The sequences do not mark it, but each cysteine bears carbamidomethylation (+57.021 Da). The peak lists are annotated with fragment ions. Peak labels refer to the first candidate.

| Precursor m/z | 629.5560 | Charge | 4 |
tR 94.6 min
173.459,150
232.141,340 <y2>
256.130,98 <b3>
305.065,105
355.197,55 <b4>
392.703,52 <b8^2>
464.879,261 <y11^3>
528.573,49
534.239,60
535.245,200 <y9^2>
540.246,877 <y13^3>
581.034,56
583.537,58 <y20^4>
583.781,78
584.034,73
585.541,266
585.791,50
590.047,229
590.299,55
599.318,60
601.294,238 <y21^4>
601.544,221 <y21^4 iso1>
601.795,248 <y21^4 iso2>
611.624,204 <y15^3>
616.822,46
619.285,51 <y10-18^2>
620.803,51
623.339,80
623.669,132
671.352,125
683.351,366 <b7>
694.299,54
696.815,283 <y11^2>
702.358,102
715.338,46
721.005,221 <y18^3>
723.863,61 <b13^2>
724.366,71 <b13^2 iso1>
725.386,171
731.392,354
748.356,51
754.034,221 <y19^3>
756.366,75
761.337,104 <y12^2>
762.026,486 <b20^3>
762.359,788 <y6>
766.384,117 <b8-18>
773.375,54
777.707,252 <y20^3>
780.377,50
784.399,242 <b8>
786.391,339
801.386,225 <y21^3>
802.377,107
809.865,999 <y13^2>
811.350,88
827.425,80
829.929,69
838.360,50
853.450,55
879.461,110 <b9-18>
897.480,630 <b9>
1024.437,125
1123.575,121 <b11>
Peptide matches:
- (ac)-AAAVGRDTLPEHWSYGVCRDGR (confidence 0.99)
Mods: acetylation on the N-terminus
Precursor error: +5.0 ppm
Intensity explained: 70%
Species: Mus musculus
Precursor neutral mass: 2514.195 Da
Order taken from the database: G5-D7, H12-W13, S14-G16, V17-D20, G21-R22

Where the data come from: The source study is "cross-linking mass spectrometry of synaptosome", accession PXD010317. Sampled organism(s): Mus musculus. Recorded for this sample: run type: fraction series; strain: C57BL/6; material: cerebellum; extract: synaptosome fraction; treatment: DSSO cross-linking; fraction: SCX fraction 19. Proteolysis was carried out with trypsin. MS instrument: LTQ Orbitrap Elite | fragmentation: CID.